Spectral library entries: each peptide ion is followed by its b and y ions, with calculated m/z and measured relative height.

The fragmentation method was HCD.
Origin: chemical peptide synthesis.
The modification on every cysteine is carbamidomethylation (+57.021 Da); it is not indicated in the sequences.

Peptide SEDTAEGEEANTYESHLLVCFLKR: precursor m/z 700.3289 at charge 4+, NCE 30
<pre>
175.119 = 28 y1
217.082 = 100 b2
332.109 = 35 b3
411.736 = 6 y6^2+
433.157 = 22 b4
504.194 = 13 b5
555.964 = 4 y13^3+
563.366 = 7 y4
633.236 = 8 b6
636.866 = 13 y10^2+
660.672 = 7 y16^3+
701.387 = 98 y11^2+
723.397 = 29 y5
782.919 = 52 y12^2+
789.386 = 11 y20^3+
819.300 = 6 b8
822.465 = 24 y6
833.443 = 52 y13^2+
890.464 = 65 y14^2+
925.983 = 68 y15^2+
935.549 = 25 y7
990.504 = 35 y16^2+
1048.634 = 10 y8
1055.025 = 11 y17^2+
1083.536 = 48 y18^2+
1148.057 = 11 y19^2+
</pre>

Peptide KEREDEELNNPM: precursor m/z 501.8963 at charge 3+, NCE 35
<pre>
150.058 = 9 y1
247.111 = 100 y2
258.145 = 1 b2
329.661 = 3 b5^2+
361.154 = 1 y3
394.183 = 4 b6^2+
414.246 = 1 b3
458.704 = 26 b7^2+
515.246 = 30 b8^2+
543.289 = 1 b4
572.267 = 43 b9^2+
629.289 = 26 b10^2+
658.315 = 7 b5
677.815 = 1 b11^2+
787.358 = 3 b6
916.401 = 14 b7
1029.485 = 7 b8
1143.528 = 5 b9
</pre>

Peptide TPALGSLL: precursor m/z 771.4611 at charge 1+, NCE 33
<pre>
132.102 = 1 y1
199.108 = 28 b2
245.186 = 6 y2
270.145 = 100 b3
332.218 = 2 y3
383.229 = 35 b4
389.239 = 3 y4
440.250 = 17 b5
502.324 = 11 y5
527.282 = 21 b6
573.361 = 2 y6
640.366 = 12 b7
670.413 = 12 y7
</pre>

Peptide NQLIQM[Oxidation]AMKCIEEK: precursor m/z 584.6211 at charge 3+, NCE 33
<pre>
147.113 = 33 y1
243.109 = 73 b2
276.155 = 37 y2
356.193 = 26 b3
403.707 = 7 y6^2+
405.198 = 12 y3
469.228 = 5 y7^2+
504.746 = 6 y8^2+
518.282 = 7 y4
578.264 = 24 y9^2+
642.293 = 55 y10^2+
678.313 = 21 y5
698.835 = 100 y11^2+
755.377 = 66 y12^2+
806.408 = 18 y6
819.407 = 2 y13^2+
937.448 = 13 y7
1008.485 = 21 y8
1155.521 = 13 y9
1234.574 = 4 b10
1283.579 = 4 y10
</pre>